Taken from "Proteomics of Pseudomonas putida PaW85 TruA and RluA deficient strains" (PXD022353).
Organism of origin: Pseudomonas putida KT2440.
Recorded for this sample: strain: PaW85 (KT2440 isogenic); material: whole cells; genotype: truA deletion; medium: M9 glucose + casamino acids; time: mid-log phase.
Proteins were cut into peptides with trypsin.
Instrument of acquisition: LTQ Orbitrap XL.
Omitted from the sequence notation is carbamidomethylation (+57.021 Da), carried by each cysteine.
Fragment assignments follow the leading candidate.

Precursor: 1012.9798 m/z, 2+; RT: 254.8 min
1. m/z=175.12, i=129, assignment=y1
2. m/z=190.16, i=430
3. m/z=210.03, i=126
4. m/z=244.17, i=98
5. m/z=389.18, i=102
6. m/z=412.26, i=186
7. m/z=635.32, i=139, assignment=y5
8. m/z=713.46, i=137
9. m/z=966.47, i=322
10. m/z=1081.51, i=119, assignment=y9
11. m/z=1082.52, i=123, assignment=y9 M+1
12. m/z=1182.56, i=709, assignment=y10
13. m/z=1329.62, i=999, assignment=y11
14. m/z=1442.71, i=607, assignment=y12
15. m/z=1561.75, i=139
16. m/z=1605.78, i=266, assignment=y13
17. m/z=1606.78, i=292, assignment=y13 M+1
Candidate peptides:
* GGASFYLFTDSMINQFAR (very likely)
PTMs: none
Molecular formula: C92H133N23O27S
Monoisotopic mass: 2023.9462 Da
Matched intensity: 69%
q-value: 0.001
Protein's organism: Pseudomonas putida
Specificity: one end was not made by the enzyme
Residues whose order the peaks leave open: G1-F5, D10-I13, N14-A17